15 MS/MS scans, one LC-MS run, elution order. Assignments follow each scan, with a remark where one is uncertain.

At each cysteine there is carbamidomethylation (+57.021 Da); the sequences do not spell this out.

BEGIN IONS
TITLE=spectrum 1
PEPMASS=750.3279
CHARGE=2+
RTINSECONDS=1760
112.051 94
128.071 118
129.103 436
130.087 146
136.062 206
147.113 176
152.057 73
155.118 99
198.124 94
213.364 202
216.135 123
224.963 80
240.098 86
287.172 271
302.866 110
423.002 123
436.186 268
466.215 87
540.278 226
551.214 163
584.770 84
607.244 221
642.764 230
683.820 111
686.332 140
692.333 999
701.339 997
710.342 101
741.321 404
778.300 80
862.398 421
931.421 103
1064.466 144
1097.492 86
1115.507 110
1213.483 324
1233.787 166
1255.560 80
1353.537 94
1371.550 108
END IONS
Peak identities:
147.113 → y1 +K
436.186 → y3 +CE
551.214 → y4 +D
862.398 → y7 +PTL
1213.483 → y10 +PSS(+79.97)
607.244 → y10²⁺
642.764 → y11²⁺ +A
1371.550 → y12 +S
216.135 → b2 +KS
287.172 → b3 +A
1064.466 → b10
1353.537 → b12 +CE
129.103 → y1-H2O
130.087 → y1-NH3
1115.507 → y10-H3PO4
198.124 → b2-H2O
540.278 → b6-H3PO4
931.421 → b9-H2O
466.215 → b9-H2O²⁺
1255.560 → b12-H3PO4
701.339 → parent-H3PO4²⁺
741.321 → parent-H2O²⁺
Proposed peptides:
* KSAPSS(+79.97)PTLDCEK	very strong, 98%

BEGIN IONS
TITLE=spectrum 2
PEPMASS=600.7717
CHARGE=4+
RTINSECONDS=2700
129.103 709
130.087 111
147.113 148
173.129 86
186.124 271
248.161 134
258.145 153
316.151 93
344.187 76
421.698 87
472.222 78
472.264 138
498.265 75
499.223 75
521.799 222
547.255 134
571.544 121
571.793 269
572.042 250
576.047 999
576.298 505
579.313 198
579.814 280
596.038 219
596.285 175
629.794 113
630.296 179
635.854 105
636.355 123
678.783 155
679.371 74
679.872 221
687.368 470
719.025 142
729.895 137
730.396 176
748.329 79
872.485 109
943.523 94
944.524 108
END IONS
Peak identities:
147.113 → y1 +K
730.396 → y7
748.329 → y14²⁺
499.223 → y14³⁺
129.103 → y1-H2O
130.087 → y1-NH3
Proposed peptides:
* DKTESVTSGPMS(+79.97)PEGSPSKSPSK	very weak, 25%
* DKTESVTSGPMSPEGS(+79.97)PSKSPSK	very weak, 20%

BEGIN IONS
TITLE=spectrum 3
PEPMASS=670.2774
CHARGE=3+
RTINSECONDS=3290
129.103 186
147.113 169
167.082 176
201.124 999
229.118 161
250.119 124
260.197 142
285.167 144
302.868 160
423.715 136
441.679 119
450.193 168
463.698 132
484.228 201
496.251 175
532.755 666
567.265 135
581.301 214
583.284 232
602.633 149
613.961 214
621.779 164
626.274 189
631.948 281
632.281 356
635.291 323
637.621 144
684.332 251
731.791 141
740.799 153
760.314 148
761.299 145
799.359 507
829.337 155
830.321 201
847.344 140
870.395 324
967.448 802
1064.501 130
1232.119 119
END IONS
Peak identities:
496.251 → y4
583.284 → y5 +S
684.332 → y6 +T
799.359 → y7 +D
870.395 → y8 +A
967.448 → y9 +P
484.228 → y9²⁺
1064.501 → y10 +P
532.755 → y10²⁺
285.167 → b2 +QR
567.265 → y11-H3PO4²⁺
760.314 → b6-H2O
761.299 → b6-NH3
847.344 → b7-H3PO4
637.621 → parent-H3PO4³⁺
Proposed peptides:
* QRS(+79.97)PTQS(+79.97)PPADTSFSSR	strong, 90%

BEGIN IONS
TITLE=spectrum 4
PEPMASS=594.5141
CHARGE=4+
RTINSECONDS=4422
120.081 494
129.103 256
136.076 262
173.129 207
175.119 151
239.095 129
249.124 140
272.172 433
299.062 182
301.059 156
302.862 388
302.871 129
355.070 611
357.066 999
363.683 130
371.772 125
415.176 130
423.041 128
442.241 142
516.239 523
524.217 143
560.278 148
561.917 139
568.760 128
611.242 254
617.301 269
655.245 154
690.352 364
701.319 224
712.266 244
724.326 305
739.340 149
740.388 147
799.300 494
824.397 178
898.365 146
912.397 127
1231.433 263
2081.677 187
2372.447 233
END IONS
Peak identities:
175.119 → y1 +R
272.172 → y2 +P
655.245 → y5 +DTS(+79.97)
712.266 → y6 +G
799.300 → y7 +S
898.365 → y8 +V
611.242 → b6
724.326 → b7 +I
739.340 → b13²⁺
442.241 → y4-H3PO4
701.319 → y7-H3PO4
690.352 → b13-H3PO4²⁺
136.076 → Imm-Y
Proposed peptides:
* TDHGAEIVYKS(+79.97)PVVSGDTS(+79.97)PR	moderate, 80%
* TDHGAEIVYKS(+79.97)PVVSGDT(+79.97)SPR	very weak, 5%

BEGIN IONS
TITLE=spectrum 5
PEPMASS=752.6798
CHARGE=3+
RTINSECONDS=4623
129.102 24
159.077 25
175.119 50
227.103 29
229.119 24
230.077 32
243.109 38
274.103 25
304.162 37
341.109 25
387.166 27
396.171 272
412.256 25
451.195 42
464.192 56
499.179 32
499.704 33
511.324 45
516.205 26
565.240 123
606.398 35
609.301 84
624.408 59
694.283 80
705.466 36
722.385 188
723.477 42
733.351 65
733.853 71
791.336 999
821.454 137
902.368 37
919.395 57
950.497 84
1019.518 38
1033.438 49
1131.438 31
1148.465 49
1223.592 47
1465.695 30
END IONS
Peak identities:
175.119 → y1 +R
304.162 → y2 +E
464.192 → y3 +C
565.240 → y4 +T
694.283 → y5 +E
791.336 → y6 +P
396.171 → y6²⁺
919.395 → y7 +Q
1033.438 → y8 +N
1148.465 → y9 +D
609.301 → b5
722.385 → b6 +I
821.454 → b7 +V
950.497 → b8 +E
1223.592 → b11 +SAD
1465.695 → b13 +NQ
733.351 → b13²⁺
387.166 → y6-H2O²⁺
902.368 → y7-NH3
451.195 → y7-H2O²⁺
1131.438 → y9-NH3
412.256 → b4-H3PO4
511.324 → b5-H3PO4
624.408 → b6-H3PO4
723.477 → b7-H3PO4
1019.518 → b9-H2O
159.077 → int SA
227.103 → int PE
229.119 → int VE
230.077 → int DN
243.109 → int NQ
274.103 → int SAD
733.853 → b13²⁺+i
Proposed peptides:
* KTS(+79.97)LVIVESADNQPETCER	weak, 60%
* KT(+79.97)SLVIVESADNQPETCER	very weak, 35%

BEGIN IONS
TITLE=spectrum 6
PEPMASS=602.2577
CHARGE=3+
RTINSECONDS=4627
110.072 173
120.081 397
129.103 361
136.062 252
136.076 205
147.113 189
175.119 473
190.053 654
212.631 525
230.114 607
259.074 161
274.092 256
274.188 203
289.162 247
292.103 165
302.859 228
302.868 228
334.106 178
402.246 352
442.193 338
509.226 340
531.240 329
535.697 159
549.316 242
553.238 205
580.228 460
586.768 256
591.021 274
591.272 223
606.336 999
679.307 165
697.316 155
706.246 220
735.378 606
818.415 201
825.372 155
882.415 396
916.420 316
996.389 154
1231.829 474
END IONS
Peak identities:
175.119 → y1 +R
289.162 → y2 +N
402.246 → y3 +L
549.316 → y4 +F
606.336 → y5 +G
735.378 → y6 +E
882.415 → y7 +M(+15.99)
230.114 → b2 +TQ
818.415 → y7-CH4SO
442.193 → b4-H3PO4
706.246 → b6-H2O
697.316 → b7-H3PO4
825.372 → b8-H3PO4
334.106 → int M(+15.99)EG
120.081 → Imm-F
Proposed peptides:
* TQET(+79.97)PSAQM(+15.99)EGFLNR	strong, 90%
* TQETPS(+79.97)AQM(+15.99)EGFLNR	very weak, 5%

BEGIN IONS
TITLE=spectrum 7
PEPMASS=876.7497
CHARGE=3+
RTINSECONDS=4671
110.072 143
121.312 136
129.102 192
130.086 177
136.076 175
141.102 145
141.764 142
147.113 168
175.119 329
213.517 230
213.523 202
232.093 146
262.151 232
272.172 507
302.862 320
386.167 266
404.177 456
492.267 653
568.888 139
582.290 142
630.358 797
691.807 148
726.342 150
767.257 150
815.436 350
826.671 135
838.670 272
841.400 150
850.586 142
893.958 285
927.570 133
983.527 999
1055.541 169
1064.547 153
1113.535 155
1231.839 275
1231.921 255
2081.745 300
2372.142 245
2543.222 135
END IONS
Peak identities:
175.119 → y1 +R
262.151 → y2 +S
630.358 → y6
815.436 → y8 +GQ
983.527 → y10 +PA
492.267 → y10²⁺
232.093 → b3 +SSG
404.177 → b5 +AT
841.400 → b10
893.958 → y19-H3PO4²⁺
386.167 → b5-H2O
582.290 → b7-H2O
726.342 → b9-H2O
Proposed peptides:
* SSGATPVSGPPPPSAS(+79.97)STPAGQPTAVSR	very weak, 35%
* SSGATPVSGPPPPSASS(+79.97)TPAGQPTAVSR	very weak, 20%
* SSGATPVSGPPPPS(+79.97)ASSTPAGQPTAVSR	very weak, 20%
* SSGATPVSGPPPPSASST(+79.97)PAGQPTAVSR	very weak, 15%

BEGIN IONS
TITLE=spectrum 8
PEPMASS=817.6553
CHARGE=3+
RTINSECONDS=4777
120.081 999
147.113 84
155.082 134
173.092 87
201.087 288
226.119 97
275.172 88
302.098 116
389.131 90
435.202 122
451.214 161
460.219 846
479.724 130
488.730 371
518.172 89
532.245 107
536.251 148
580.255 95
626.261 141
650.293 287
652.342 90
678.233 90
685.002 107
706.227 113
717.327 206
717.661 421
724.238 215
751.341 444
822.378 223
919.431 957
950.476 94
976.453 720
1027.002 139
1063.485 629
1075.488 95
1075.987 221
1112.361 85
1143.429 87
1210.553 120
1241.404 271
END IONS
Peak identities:
147.113 → y1 +K
275.172 → y3 +GA
435.202 → y4 +C
536.251 → y5 +T
650.293 → y6 +N
751.341 → y7 +T
822.378 → y8 +A
919.431 → y9 +P
460.219 → y9²⁺
976.453 → y10 +G
488.730 → y10²⁺
1063.485 → y11 +S
532.245 → y11²⁺
1210.553 → y12 +F
201.087 → b2 +EA
724.238 → b6
1112.361 → b10
1241.404 → b11 +E
451.214 → y9-H2O²⁺
479.724 → y10-H2O²⁺
626.261 → b6-H3PO4
706.227 → b6-H2O
1143.429 → b11-H3PO4
173.092 → a2
155.082 → int GP
226.119 → int GPA
302.098 → int EGD
389.131 → int SEGD
120.081 → Imm-F
Proposed peptides:
* EACS(+79.97)PVSEGDEFSGPATNTCGAK	very strong, 98%

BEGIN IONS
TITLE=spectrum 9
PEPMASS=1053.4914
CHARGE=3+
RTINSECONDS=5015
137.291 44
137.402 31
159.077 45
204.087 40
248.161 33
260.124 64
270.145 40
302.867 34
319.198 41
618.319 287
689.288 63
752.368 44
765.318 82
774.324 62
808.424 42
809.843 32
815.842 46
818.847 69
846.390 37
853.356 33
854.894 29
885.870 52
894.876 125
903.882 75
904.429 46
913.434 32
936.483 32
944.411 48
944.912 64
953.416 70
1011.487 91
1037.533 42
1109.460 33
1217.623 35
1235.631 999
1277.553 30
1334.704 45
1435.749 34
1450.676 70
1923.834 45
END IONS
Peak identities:
248.161 → y2 +TK
319.198 → y3 +A
808.424 → y8
936.483 → y9 +Q
1037.533 → y10 +T
1235.631 → y12 +PT
618.319 → y12²⁺
1334.704 → y13 +V
1435.749 → y14 +T
159.077 → b2 +SA
260.124 → b3 +T
1109.460 → b11
1277.553 → b13 +PA
818.847 → b16²⁺ +TEE
1923.834 → b19 +STV
1217.623 → y12-H2O
1011.487 → b11-H3PO4
809.843 → b16-H2O²⁺
853.356 → b17-H2O²⁺
903.882 → b18-H2O²⁺
913.434 → b19-H3PO4²⁺
953.416 → b19-H2O²⁺
270.145 → int ATP
Proposed peptides:
* SATPATDGRAT(+79.97)PATEESTVPTTQSSAMLATK	moderate, 65%
* SATPAT(+79.97)DGRATPATEESTVPTTQSSAMLATK	very weak, 20%

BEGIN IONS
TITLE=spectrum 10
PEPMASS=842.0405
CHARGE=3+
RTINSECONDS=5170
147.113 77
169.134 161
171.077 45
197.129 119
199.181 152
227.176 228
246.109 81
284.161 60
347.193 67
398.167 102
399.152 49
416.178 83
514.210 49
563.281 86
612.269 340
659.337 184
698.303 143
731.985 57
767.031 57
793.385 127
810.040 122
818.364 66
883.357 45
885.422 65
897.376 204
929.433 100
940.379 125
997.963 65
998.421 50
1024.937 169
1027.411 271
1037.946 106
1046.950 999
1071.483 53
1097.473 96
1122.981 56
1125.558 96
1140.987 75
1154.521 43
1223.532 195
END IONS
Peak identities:
147.113 → y1 +K
347.193 → y3 +AE
659.337 → y6 +PSQ
883.357 → y8 +GS(+79.97)
940.379 → y9 +G
1027.411 → y10 +S
514.210 → y10²⁺
1223.532 → y12 +PV
612.269 → y12²⁺
227.176 → b2 +II
885.422 → b8
1071.483 → b10 +AD
929.433 → y10-H3PO4
1125.558 → y12-H3PO4
563.281 → y12-H3PO4²⁺
1154.521 → b11-H2O
199.181 → a2
169.134 → int PV-CO
197.129 → int PV
284.161 → int PVS
416.178 → int SQAE
Proposed peptides:
* IIVDDAEEADTEPVSGGS(+79.97)PSQAEK	strong, 90%

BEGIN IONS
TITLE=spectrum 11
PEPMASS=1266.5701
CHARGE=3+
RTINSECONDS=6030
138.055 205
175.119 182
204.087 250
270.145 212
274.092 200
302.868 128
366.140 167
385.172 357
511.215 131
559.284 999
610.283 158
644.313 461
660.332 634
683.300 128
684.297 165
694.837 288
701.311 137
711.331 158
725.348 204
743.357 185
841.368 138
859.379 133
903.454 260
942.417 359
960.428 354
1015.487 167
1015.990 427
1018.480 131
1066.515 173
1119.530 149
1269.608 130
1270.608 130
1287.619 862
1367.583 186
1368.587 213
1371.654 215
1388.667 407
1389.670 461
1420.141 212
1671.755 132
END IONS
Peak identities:
175.119 → y1 +R
559.284 → y5
660.332 → y6 +T
903.454 → y9 +GSV
1018.480 → y10 +D
1119.530 → y11 +T
1287.619 → y13 +PA
644.313 → y13²⁺
1388.667 → y14 +T
694.837 → y14²⁺
1015.487 → y21²⁺
701.311 → b8
859.379 → b10 +SA
960.428 → b11 +T
1269.608 → y13-H2O
683.300 → b8-H2O
841.368 → b10-H2O
942.417 → b11-H2O
270.145 → int ATP
385.172 → int PATD
1270.608 → y13-H2O+i
1389.670 → y14+i
Proposed peptides:
* SATPATDGSATPATDGSVT(+79.97)PATDGSITPATDGSVTPATDR	weak, 45%
* SATPATDGSATPATDGS(+79.97)VTPATDGSITPATDGSVTPATDR	very weak, 25%
* SATPATDGSATPAT(+79.97)DGSVTPATDGSITPATDGSVTPATDR	very weak, 15%

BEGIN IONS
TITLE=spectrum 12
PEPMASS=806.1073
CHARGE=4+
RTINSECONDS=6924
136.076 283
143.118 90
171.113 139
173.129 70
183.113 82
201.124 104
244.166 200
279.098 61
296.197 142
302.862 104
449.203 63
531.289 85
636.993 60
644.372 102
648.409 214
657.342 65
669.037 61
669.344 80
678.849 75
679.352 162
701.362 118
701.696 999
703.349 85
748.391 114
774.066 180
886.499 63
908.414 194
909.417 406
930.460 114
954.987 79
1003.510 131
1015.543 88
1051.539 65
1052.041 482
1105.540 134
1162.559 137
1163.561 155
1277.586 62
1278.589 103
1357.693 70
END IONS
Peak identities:
531.289 → y4
644.372 → y5 +L
886.499 → y7 +EI
1015.543 → y8 +E
1162.559 → y20-NH3²⁺
Proposed peptides:
* S(+79.97)VVNS(+79.97)PHHSTQSDTCPLAQEEILEINR	very weak, 10%
* SVVNS(+79.97)PHHSTQS(+79.97)DTCPLAQEEILEINR	very weak, 5%
* S(+79.97)VVNSPHHS(+79.97)TQSDTCPLAQEEILEINR	very weak, 5%
* SVVNS(+79.97)PHHS(+79.97)TQSDTCPLAQEEILEINR	very weak, 5%

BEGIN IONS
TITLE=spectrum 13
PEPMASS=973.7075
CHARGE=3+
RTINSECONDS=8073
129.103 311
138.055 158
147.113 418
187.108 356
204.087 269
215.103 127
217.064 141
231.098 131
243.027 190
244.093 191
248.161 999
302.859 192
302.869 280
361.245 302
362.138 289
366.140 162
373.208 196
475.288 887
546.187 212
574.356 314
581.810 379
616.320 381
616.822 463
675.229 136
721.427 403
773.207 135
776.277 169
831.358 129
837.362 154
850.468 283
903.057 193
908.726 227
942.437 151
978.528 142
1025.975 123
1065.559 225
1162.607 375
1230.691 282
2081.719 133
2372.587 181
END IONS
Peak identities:
147.113 → y1 +K
248.161 → y2 +T
361.245 → y3 +I
475.288 → y4 +N
574.356 → y5 +V
721.427 → y6 +F
850.468 → y7 +E
978.528 → y8 +Q
1065.559 → y9 +S
1162.607 → y10 +P
581.810 → y10²⁺
215.103 → b2 +DV
362.138 → b3 +M(+15.99)
773.207 → b6 +S(+79.97)DE
129.103 → y1-H2O
616.320 → y11-H3PO4²⁺
546.187 → b5-H3PO4
675.229 → b6-H3PO4
776.277 → b7-H3PO4
187.108 → a2
231.098 → int ET
244.093 → int NE
616.822 → y11-H3PO4²⁺+i
Proposed peptides:
* DVM(+15.99)S(+79.97)DETNNEETES(+79.97)PSQEFVNITK	strong, 90%
* DVM(+15.99)S(+79.97)DETNNEET(+79.97)ESPSQEFVNITK	very weak, 5%

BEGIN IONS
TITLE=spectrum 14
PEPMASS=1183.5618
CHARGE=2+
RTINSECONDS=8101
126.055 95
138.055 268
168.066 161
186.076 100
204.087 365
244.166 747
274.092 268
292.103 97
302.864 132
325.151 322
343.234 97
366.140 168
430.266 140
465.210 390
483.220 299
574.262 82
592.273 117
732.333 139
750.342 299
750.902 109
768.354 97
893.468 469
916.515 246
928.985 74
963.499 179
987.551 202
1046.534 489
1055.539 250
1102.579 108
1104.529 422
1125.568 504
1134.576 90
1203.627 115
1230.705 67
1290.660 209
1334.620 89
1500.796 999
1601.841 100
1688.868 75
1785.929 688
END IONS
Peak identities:
244.166 → y2 +PK
343.234 → y3 +V
430.266 → y4 +S
916.515 → y8
987.551 → y9 +A
1102.579 → y10 +D
1203.627 → y11 +T
1290.660 → y12 +S
1500.796 → y14 +PL
750.902 → y14²⁺
1601.841 → y15 +T
1688.868 → y16 +S
1785.929 → y17 +P
893.468 → y17²⁺
928.985 → y18²⁺ +A
1104.529 → y21²⁺ +PSS(+79.97)
963.499 → y19-H3PO4²⁺
1055.539 → y21-H3PO4²⁺
325.151 → b4-H2O
483.220 → b6-H3PO4
768.354 → b9-H3PO4
1134.576 → parent-H3PO4²⁺
Proposed peptides:
* SAPSS(+79.97)APSTPLSTDAPEFLSVPK	moderate, 65%
* SAPS(+79.97)SAPSTPLSTDAPEFLSVPK	very weak, 30%

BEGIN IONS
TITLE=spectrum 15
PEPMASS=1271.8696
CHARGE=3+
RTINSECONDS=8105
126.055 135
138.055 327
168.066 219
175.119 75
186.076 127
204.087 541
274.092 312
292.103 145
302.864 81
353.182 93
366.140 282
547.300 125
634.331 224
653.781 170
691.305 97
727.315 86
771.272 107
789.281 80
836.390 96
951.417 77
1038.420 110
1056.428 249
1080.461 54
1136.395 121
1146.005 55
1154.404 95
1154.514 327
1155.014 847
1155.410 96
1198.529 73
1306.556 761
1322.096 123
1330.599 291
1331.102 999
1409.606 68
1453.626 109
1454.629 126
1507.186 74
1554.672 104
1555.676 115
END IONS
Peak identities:
175.119 → y1 +R
547.300 → y4 +PQF
634.331 → y5 +S
836.390 → y7 +SD
951.417 → y8 +D
1080.461 → y9 +E
1306.556 → y11 +PE
653.781 → y11²⁺
1453.626 → y12 +F
727.315 → y12²⁺
1554.672 → y13 +T
1154.514 → y20²⁺
1330.599 → y24²⁺
1154.404 → b11
1146.005 → y20-NH3²⁺
1322.096 → y24-NH3²⁺
1056.428 → b11-H3PO4
1136.395 → b11-H2O
353.182 → int PPGT
1155.014 → y20²⁺+i
1155.410 → b11+i
1454.629 → y12+i
1555.676 → y13+i
Proposed peptides:
* DYSPGDS(+79.97)PPGTPPASPPSSAWQTFPEEDSDSPQFR	weak, 50%
* DYS(+79.97)PGDSPPGTPPASPPSSAWQTFPEEDSDSPQFR	very weak, 35%

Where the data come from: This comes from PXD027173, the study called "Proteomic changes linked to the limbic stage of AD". This sample is of Homo sapiens origin. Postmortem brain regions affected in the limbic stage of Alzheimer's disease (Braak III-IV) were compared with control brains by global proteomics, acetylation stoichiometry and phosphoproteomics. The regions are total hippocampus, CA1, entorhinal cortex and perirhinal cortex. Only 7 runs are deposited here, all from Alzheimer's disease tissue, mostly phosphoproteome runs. Cleaved with trypsin. Recorded with HCD fragmentation (instrument: Q Exactive HF).